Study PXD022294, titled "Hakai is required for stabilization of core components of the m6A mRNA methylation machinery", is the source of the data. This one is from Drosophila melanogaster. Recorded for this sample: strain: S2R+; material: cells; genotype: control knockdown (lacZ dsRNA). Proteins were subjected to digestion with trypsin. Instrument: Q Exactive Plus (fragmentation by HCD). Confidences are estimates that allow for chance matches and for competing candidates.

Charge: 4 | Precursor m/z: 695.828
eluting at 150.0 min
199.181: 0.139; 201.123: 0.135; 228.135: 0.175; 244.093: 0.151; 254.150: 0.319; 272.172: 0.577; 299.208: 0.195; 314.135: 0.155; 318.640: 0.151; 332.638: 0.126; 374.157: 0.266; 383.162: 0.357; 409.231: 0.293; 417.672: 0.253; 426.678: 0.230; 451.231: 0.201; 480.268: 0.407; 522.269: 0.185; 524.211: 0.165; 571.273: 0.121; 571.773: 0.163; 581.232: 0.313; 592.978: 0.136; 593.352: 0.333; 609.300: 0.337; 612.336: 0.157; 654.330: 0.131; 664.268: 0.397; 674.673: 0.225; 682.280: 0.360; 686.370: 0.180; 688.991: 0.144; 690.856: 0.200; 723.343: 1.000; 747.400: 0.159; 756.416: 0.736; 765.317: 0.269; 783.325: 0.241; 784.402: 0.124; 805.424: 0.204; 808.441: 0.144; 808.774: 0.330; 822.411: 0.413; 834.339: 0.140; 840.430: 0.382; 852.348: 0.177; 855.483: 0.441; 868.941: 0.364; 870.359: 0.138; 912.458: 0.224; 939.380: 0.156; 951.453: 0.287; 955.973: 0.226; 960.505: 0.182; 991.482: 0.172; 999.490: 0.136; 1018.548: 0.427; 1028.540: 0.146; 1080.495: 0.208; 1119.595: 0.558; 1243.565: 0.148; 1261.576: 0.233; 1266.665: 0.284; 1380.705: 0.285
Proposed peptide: HGVDDGTTSSSGGELNFTYVYIAHPR
Confidence: 0.99
Modifications: none | Protein match: Uncharacterized protein DmX (Rbcn-3A, Q24593) | Position in protein: 238-263 | Organism: Drosophila melanogaster | Stretches of unproven order: H1-D5, G13-E14, P25-R26
Assigned peaks: 272.172 = y2 | 409.231 = y3 | 480.268 = y4 | 593.352 = y5 | 756.416 = y6 | 855.483 = y7 | 1018.548 = y8 | 1119.595 = y9 | 1266.665 = y10 | 1380.705 = y11 | 690.856 = y11(2+) | 747.400 = y12(2+) | 840.430 = y14(2+) | 868.941 = y15(2+) | 912.458 = y16(2+) | 955.973 = y17(2+) | 999.490 = y18(2+) | 524.211 = b5 | 581.232 = b6 | 682.280 = b7 | 783.325 = b8 | 870.359 = b9 | 664.268 = b7-18 | 332.638 = b7-18(2+) | 765.317 = b8-18 | 383.162 = b8-18(2+) | 852.348 = b9-18 | 426.678 = b9-18(2+) | 939.380 = b10-18 | 228.135 = int LN | 244.093 = int GGE